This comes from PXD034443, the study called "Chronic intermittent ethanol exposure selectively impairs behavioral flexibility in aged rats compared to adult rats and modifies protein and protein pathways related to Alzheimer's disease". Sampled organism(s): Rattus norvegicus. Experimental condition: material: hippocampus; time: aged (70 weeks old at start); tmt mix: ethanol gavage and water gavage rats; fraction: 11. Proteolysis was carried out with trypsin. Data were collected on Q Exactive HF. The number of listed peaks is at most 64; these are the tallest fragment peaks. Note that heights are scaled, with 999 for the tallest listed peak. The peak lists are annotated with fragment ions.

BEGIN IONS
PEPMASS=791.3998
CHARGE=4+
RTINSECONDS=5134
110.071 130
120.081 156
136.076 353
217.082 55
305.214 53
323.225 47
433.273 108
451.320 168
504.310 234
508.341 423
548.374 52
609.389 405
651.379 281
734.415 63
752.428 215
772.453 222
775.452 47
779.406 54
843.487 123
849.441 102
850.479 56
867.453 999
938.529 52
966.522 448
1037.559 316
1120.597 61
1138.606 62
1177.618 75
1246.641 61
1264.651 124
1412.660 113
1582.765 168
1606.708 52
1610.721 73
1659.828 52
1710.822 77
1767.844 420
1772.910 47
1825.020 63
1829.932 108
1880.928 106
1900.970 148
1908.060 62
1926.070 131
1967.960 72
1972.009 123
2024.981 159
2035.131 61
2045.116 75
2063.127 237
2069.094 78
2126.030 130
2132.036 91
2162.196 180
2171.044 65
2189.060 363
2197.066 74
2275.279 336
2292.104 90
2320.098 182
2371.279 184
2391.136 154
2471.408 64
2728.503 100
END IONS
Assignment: no confident match